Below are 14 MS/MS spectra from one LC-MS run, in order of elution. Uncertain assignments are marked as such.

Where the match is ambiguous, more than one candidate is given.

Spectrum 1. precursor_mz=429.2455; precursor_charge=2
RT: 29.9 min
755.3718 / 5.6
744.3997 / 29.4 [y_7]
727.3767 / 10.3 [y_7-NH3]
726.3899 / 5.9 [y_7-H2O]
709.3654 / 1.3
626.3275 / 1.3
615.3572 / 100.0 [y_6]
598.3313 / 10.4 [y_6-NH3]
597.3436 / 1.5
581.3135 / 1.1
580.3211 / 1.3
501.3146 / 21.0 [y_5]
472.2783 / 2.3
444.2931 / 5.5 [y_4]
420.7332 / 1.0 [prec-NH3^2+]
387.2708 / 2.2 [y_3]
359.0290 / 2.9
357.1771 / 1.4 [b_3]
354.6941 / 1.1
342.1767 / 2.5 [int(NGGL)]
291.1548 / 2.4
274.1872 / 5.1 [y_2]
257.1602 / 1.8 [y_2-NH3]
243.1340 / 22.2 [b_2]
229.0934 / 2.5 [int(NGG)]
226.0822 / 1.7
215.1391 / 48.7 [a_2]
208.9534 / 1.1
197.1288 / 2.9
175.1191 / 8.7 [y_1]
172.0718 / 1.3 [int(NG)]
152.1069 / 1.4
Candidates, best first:
1. LENGGLVR - secure
Share of listed intensity explained: 91% | Protein match: ORC ubiquitin ligase 1 (OBI1, Q5W0B1)

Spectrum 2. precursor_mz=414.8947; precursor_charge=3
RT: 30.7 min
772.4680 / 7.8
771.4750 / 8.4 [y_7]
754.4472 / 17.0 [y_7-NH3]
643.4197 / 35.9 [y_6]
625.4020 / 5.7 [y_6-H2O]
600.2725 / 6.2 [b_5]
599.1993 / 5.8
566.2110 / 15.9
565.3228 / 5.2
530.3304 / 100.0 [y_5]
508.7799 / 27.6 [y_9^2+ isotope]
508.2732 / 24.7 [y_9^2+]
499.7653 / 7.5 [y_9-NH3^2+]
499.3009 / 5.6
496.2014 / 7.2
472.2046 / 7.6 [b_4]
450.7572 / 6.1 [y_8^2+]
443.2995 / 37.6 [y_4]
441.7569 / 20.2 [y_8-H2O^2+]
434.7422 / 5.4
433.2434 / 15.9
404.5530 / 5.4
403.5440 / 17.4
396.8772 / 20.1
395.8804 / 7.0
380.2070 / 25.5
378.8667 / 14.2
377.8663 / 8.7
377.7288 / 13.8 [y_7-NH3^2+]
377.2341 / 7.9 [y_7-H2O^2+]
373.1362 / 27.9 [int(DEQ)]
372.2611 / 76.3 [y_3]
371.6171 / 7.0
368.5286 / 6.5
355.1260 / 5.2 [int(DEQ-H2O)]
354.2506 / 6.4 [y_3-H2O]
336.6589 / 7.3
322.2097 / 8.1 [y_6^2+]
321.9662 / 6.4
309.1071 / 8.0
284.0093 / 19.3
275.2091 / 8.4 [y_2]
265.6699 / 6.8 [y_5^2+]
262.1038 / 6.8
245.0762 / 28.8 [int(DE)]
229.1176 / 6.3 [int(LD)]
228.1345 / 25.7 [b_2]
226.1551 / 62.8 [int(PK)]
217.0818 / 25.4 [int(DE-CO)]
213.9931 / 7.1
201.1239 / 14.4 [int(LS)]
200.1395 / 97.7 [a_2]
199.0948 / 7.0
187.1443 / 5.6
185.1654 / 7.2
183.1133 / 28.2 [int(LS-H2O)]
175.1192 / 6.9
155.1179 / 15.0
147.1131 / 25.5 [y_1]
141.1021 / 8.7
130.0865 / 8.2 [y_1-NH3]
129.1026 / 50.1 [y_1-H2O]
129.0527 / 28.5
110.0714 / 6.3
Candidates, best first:
1. NLDEQLSAPKK - secure
Share of listed intensity explained: 72% | Protein match: CCR4-NOT transcription complex subunit 1 (CNOT1, A5YKK6)

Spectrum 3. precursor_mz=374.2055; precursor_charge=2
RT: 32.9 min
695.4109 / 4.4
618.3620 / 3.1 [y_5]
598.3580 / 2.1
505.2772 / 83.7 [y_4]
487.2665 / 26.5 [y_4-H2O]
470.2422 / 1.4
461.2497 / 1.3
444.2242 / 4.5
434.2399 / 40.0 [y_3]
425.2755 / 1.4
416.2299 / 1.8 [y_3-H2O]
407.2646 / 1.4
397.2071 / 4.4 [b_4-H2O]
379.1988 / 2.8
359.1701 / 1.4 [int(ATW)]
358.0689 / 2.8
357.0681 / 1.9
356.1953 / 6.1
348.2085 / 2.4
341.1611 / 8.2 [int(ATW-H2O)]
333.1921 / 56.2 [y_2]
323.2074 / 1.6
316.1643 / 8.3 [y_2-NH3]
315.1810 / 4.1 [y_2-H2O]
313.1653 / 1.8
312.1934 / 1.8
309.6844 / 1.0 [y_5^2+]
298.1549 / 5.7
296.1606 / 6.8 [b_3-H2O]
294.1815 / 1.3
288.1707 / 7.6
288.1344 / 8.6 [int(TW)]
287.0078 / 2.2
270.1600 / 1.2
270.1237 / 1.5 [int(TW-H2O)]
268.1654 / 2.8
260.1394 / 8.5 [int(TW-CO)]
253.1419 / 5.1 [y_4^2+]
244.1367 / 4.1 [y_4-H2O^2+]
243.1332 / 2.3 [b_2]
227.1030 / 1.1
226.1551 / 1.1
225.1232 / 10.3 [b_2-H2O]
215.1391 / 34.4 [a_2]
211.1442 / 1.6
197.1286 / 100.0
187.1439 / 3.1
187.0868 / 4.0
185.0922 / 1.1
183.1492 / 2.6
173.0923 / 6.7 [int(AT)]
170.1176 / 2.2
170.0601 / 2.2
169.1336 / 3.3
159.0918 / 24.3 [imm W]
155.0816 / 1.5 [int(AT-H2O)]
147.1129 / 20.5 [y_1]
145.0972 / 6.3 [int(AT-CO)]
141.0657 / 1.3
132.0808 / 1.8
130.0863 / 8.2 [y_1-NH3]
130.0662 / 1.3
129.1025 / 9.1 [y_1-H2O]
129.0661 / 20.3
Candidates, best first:
1. EIATWK - secure
Share of listed intensity explained: 66%

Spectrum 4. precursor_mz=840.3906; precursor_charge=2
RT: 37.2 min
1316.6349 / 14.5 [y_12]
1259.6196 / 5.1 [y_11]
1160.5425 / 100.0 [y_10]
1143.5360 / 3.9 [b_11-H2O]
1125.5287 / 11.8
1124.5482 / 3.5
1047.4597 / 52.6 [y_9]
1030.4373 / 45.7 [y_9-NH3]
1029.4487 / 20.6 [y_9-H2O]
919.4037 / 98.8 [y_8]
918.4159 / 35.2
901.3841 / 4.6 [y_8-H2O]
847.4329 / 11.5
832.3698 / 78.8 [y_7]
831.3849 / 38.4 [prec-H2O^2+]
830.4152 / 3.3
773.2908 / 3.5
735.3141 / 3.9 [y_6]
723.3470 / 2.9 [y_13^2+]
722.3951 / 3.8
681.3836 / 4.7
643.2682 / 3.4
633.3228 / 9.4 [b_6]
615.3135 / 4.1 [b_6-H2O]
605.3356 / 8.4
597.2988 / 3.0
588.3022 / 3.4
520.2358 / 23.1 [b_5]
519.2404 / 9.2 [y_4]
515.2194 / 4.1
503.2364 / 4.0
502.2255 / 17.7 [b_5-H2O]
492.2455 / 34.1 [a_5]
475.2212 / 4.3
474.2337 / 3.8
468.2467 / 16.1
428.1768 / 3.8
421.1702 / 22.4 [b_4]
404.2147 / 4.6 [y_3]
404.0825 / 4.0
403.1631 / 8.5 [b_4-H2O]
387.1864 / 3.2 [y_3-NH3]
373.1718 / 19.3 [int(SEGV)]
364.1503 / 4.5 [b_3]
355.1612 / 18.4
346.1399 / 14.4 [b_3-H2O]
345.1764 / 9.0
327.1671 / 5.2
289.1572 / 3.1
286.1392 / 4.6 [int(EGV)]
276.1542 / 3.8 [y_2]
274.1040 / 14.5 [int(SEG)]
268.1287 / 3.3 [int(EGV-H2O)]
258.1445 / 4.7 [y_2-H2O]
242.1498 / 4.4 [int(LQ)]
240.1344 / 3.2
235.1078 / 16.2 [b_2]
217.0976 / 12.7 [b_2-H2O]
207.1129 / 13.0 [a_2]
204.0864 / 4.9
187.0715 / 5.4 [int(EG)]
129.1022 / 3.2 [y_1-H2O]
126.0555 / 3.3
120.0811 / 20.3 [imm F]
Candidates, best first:
1. FSEGVLQSPSQ(deam)DQEK - secure
Share of listed intensity explained: 80% | Protein match: 182 kDa tankyrase-1-binding protein (TNKS1BP1, Q9C0C2)

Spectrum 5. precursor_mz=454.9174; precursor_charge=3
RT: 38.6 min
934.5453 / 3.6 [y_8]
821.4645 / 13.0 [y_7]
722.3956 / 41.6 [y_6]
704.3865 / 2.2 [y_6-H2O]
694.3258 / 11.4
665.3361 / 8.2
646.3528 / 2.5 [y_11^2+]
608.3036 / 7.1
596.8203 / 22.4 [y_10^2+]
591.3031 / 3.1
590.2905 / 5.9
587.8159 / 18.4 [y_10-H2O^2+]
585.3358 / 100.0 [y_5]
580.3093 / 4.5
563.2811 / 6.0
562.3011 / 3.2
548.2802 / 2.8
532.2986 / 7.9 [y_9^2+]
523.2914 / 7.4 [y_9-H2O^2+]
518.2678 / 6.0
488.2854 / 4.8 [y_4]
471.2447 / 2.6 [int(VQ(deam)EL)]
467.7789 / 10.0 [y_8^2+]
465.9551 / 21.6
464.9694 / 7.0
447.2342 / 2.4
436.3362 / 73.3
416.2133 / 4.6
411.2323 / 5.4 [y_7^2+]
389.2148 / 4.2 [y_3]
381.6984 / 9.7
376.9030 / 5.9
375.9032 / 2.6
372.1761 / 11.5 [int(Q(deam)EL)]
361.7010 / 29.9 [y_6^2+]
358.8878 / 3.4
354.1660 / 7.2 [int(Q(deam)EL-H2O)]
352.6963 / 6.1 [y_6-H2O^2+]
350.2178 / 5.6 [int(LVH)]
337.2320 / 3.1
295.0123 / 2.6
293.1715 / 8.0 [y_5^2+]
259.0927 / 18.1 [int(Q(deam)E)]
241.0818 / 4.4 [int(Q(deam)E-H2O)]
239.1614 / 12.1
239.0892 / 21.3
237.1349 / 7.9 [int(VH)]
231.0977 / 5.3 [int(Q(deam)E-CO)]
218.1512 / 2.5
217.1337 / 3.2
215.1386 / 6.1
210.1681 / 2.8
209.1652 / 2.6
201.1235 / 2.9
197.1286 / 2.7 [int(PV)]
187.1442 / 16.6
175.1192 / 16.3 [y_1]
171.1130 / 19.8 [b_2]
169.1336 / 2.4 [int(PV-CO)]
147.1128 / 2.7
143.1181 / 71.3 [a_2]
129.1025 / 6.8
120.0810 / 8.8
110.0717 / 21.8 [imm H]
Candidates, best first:
1. AVQ(deam)ELVHPVVDR - secure
Share of listed intensity explained: 63% | Protein match: CCR4-NOT transcription complex subunit 1 (CNOT1, A5YKK6)

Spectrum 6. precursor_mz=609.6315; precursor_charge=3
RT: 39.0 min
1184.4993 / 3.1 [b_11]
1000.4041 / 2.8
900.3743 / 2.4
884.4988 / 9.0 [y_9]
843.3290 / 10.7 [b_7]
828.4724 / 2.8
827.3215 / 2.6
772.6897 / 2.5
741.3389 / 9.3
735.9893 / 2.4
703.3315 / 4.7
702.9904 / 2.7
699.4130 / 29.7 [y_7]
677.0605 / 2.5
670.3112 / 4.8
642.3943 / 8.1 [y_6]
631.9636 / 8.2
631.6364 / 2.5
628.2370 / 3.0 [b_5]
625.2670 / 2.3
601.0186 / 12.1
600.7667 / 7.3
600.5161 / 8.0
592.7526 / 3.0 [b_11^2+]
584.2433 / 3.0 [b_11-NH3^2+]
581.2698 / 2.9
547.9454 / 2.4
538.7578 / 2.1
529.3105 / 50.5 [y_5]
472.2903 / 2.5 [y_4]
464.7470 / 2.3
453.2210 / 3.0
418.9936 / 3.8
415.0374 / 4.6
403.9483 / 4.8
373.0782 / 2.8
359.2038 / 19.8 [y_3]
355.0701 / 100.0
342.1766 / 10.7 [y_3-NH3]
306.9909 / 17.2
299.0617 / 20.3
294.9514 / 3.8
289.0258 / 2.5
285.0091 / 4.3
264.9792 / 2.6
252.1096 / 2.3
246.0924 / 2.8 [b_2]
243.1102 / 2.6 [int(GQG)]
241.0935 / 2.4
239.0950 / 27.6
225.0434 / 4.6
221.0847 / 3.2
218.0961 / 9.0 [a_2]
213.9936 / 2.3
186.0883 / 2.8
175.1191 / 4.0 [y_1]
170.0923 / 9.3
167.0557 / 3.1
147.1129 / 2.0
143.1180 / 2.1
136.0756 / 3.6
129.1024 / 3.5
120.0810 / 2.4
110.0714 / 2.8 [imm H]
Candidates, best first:
1. NMMNHSQVGQGIGIPSR at M+1 - probable
Share of listed intensity explained: 35% | Protein match: CCR4-NOT transcription complex subunit 2 (CNOT2, Q9NZN8)

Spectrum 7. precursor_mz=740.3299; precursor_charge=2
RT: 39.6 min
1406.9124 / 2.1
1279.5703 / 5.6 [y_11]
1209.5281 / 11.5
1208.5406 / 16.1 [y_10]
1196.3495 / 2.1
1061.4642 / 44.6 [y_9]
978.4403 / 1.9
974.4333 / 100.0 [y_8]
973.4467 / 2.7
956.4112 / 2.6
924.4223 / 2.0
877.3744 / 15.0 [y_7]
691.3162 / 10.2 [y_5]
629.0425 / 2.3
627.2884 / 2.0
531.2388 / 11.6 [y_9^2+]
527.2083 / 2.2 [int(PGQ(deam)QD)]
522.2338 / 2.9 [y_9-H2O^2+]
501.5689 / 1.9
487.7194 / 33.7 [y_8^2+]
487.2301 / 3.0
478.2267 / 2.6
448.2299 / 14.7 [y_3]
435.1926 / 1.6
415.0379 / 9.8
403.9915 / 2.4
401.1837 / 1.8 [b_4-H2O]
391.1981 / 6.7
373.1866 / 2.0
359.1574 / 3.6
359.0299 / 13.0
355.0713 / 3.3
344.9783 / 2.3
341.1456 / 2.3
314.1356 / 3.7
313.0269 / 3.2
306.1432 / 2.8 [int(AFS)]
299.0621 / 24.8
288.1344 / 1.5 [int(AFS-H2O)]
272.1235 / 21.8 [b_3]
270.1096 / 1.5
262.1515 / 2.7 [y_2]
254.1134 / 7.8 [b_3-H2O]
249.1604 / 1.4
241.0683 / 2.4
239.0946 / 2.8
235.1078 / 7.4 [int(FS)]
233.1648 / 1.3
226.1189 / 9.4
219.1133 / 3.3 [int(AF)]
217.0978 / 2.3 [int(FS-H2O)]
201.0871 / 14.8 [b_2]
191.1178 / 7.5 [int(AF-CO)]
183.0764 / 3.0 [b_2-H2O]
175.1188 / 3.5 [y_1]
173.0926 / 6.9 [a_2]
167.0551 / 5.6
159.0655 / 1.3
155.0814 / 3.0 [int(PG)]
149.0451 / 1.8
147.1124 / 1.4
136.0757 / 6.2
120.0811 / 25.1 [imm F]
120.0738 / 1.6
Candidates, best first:
1. EAAFSPGQ(deam)QDWSR - secure
Share of listed intensity explained: 71% | Protein match: 182 kDa tankyrase-1-binding protein (TNKS1BP1, Q9C0C2)

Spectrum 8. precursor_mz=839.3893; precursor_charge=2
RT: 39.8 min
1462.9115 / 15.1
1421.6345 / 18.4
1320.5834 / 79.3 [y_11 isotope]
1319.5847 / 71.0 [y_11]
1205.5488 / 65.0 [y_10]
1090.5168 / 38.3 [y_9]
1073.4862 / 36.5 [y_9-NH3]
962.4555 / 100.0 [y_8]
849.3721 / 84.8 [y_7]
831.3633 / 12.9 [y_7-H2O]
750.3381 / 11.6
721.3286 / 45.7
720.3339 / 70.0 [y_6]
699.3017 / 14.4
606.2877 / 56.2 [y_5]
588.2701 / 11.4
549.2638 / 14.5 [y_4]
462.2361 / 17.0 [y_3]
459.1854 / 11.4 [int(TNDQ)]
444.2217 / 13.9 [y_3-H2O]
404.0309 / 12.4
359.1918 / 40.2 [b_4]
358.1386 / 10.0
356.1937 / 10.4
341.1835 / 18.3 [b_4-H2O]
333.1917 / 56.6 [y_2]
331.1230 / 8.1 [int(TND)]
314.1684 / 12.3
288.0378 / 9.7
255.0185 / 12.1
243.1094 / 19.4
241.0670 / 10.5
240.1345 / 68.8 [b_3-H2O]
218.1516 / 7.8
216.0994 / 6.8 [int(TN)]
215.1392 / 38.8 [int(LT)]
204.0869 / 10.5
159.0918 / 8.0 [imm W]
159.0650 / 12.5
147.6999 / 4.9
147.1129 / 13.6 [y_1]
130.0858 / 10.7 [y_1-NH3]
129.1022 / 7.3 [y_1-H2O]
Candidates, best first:
1. GSLTNDQLENGSEWK - secure
Share of listed intensity explained: 79% | Protein match: ORC ubiquitin ligase 1 (OBI1, Q5W0B1)

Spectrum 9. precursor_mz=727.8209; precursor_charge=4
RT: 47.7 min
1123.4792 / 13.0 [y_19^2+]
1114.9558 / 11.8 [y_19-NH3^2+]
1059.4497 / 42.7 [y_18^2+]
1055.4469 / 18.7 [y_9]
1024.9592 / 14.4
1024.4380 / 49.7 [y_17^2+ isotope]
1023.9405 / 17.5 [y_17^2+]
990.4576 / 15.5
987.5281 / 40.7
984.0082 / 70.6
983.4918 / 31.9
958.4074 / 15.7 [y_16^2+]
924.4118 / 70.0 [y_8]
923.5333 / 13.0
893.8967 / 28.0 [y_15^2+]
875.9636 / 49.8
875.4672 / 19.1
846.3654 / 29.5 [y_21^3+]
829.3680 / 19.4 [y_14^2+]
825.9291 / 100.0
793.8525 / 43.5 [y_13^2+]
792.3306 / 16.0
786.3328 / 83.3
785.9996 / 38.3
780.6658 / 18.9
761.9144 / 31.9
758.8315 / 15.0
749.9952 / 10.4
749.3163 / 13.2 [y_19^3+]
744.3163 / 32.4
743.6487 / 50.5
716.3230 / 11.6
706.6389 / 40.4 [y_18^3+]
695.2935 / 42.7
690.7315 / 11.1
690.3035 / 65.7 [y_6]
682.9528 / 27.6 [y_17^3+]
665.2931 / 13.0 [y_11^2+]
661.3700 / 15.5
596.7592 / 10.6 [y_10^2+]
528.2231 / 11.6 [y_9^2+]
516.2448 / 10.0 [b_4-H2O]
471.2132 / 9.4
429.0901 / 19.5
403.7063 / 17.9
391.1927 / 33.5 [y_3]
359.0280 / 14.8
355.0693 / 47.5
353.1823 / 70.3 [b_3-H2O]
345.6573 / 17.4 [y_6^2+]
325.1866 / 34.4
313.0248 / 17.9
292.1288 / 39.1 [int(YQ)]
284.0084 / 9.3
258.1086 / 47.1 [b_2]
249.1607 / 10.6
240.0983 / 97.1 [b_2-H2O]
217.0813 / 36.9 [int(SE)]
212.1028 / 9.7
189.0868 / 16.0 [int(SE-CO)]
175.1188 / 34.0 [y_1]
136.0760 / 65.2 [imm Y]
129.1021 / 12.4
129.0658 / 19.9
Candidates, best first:
1. EQLYQQAMEEAAWHHMPHPSDSER at M+1 - probable
Share of listed intensity explained: 51% | Protein match: CCR4-NOT transcription complex subunit 3 (CNOT3, O75175)

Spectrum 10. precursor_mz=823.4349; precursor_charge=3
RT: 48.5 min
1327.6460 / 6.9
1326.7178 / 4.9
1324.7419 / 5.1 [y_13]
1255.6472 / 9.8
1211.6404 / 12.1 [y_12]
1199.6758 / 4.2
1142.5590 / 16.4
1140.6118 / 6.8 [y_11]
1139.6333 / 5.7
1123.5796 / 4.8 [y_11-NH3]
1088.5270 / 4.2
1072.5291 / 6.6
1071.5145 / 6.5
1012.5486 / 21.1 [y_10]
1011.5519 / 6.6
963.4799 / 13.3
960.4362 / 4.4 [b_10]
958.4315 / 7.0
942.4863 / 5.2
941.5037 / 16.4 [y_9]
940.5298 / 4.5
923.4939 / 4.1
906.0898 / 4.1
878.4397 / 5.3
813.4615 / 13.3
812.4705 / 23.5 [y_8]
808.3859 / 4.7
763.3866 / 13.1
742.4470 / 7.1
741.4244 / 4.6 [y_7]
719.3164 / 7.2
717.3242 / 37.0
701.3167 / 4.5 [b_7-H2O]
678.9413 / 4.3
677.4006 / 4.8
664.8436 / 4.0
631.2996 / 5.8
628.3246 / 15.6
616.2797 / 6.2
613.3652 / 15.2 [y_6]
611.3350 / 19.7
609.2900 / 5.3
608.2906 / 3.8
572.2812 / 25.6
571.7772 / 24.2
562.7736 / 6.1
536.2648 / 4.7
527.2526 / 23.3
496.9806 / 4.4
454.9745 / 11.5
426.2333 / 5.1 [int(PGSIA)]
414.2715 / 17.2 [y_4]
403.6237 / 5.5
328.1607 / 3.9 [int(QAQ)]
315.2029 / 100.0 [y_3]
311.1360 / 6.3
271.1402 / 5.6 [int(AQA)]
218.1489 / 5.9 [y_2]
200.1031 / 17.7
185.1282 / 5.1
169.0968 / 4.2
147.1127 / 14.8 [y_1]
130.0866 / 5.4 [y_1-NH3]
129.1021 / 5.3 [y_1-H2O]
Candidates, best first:
1. MQGSITTPGSIALAQAQ(deam)AQAQVPAK - probable
Share of listed intensity explained: 41% | Protein match: CCR4-NOT transcription complex subunit 1 (CNOT1, A5YKK6)

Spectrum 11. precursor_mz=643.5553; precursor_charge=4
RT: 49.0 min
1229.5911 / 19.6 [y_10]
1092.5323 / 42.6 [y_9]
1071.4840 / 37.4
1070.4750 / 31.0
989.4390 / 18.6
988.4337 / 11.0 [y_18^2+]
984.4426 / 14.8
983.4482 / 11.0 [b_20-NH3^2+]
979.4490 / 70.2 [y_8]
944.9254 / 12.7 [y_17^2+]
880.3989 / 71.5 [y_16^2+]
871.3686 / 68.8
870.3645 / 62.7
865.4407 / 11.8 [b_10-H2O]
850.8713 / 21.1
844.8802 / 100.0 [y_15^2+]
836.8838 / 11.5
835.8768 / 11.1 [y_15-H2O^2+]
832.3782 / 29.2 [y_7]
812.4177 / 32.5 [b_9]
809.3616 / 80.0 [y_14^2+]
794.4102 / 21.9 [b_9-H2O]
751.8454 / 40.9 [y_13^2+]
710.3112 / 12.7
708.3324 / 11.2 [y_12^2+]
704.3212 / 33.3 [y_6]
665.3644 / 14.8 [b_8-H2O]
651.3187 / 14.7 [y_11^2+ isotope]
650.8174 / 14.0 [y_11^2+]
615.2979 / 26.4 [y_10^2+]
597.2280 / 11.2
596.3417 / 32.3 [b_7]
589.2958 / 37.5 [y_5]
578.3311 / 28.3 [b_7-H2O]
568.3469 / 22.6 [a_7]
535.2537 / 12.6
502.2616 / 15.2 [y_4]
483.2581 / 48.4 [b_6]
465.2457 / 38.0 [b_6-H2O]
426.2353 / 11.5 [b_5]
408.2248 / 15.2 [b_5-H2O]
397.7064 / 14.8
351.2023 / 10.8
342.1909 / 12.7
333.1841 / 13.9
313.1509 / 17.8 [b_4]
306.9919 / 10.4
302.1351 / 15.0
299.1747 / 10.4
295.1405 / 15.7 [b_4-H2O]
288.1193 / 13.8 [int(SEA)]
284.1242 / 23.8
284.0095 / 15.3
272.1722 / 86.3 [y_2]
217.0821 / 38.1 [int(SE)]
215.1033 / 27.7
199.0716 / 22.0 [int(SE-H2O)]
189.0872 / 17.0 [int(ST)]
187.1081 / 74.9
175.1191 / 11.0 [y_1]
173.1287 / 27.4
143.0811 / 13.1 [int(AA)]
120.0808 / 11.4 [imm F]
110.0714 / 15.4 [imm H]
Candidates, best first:
1. PGGTLGLSEAADSDAHLFQDSTEPR - secure
Share of listed intensity explained: 68% | Protein match: 182 kDa tankyrase-1-binding protein (TNKS1BP1, Q9C0C2)

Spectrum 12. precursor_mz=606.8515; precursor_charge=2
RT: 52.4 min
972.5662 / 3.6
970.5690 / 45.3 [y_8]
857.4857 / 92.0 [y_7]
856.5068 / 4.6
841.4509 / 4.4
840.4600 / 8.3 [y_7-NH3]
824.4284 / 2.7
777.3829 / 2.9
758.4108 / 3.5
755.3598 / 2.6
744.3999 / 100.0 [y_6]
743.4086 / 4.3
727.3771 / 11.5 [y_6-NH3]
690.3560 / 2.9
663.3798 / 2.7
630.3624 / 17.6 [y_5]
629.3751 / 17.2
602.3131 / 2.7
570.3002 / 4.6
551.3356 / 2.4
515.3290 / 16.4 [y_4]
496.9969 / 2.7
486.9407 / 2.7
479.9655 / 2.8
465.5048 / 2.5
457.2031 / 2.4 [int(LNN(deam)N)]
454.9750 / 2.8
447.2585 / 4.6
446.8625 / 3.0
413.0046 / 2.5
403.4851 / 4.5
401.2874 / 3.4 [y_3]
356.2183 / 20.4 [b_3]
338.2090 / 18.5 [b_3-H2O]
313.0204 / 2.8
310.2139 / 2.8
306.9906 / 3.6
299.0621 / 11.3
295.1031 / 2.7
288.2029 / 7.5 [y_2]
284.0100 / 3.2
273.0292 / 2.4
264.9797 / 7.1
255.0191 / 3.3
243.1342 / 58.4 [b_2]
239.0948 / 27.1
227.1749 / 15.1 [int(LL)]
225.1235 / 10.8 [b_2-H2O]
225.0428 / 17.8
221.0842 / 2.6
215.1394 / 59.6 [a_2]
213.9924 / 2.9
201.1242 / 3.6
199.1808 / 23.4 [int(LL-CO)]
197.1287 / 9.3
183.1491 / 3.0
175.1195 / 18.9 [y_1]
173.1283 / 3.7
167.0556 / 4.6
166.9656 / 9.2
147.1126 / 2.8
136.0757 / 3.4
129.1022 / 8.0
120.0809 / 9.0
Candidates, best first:
1. ELLLNN(deam)NLLR - favoured
2. ELLLN(deam)NNLLR - outside chance
Protein match: CCR4-NOT transcription complex subunit 6-like (CNOT6L, Q96LI5)

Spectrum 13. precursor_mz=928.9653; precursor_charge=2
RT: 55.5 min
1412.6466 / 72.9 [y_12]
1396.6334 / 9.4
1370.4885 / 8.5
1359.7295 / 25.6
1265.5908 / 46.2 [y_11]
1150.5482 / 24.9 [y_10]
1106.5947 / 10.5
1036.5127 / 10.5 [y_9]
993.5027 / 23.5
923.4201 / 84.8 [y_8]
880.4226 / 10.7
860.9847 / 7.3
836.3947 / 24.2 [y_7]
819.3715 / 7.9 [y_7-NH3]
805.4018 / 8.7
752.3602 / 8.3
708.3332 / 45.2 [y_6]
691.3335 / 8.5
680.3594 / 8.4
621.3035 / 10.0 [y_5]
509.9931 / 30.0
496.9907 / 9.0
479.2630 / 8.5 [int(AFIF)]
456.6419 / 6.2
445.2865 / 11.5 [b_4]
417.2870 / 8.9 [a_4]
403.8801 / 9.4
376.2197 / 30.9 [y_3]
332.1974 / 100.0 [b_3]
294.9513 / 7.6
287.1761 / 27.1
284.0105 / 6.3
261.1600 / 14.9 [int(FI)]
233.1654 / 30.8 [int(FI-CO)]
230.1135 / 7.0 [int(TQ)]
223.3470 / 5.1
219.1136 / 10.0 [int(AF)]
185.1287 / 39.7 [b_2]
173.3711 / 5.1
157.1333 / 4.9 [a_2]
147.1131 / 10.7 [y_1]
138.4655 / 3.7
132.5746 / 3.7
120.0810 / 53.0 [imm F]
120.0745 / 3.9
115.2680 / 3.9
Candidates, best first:
1. IAFIFN(deam)NLSQSNMTQK - secure
Share of listed intensity explained: 72% | Protein match: CCR4-NOT transcription complex subunit 1 (CNOT1, A5YKK6)

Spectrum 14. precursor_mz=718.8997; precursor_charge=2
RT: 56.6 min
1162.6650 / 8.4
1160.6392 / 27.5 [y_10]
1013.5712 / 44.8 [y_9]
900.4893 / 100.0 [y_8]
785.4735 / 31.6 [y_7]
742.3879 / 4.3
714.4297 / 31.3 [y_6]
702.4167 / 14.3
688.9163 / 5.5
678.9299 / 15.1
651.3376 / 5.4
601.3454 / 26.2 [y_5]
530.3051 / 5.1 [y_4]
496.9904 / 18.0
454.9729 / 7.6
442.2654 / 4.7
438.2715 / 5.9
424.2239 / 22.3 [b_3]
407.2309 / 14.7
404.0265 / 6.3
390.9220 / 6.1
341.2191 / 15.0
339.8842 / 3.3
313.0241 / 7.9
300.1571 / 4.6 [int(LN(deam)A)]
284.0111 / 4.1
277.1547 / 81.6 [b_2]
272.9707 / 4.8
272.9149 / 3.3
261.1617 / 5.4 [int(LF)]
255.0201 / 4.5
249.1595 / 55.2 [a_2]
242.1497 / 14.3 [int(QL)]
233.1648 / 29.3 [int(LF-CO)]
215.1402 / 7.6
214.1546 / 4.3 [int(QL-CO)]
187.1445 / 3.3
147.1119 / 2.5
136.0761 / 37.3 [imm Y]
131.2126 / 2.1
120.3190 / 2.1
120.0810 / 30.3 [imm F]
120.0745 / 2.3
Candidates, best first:
1. YLFLN(deam)AIANQLR - secure
Share of listed intensity explained: 75% | Protein match: CCR4-NOT transcription complex subunit 1 (CNOT1, A5YKK6)

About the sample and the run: The origin of the sample is Homo sapiens. Proteins were digested with trypsin. Fragmentation was carried out by HCD.